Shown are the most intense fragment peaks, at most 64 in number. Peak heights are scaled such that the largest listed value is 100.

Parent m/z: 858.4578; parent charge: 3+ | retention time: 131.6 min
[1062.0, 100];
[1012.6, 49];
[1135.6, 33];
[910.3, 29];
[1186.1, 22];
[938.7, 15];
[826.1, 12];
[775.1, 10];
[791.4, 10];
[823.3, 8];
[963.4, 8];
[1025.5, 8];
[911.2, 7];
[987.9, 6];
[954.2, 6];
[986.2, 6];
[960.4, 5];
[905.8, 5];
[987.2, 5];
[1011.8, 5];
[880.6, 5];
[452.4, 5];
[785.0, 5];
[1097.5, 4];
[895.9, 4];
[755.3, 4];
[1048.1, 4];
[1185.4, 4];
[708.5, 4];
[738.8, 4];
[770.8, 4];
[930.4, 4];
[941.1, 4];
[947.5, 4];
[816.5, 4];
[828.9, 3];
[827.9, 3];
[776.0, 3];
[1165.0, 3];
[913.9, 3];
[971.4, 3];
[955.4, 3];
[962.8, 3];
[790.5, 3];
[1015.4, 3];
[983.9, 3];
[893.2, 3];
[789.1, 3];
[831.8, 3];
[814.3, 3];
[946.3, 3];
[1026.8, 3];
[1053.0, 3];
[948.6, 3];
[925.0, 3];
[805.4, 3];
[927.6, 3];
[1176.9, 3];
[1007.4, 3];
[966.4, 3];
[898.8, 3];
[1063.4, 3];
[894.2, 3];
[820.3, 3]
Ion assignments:
ion	m/z
y4	452.4
y7	755.3
y10	1025.5
b9	1097.5
b13 2+	775.1
b16 2+	910.3
b17 2+	938.7
b19 2+	1062.0
b20 2+	1135.6
b21 2+	1186.1
Possible peptides:
#1 DMPELERLLPVVRGNVGFVFTNA | probable
PTMs: none | Error: +1.7 ppm | Cleavages seen: 7 of 22 | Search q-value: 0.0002 | Source protein: Large ribosomal subunit protein uL10 (rpp0, O74864)

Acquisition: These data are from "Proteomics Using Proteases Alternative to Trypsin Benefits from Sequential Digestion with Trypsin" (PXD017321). Organism of origin: Schizosaccharomyces pombe OY26. Sample details: strain: oy26; material: whole cell lysate; extract: in-gel digest with AspN. Proteins were digested with Asp-N. Fragmentation: CID; instrument: LTQ Orbitrap Elite. The fragment scans are low resolution (about ±0.5 m/z).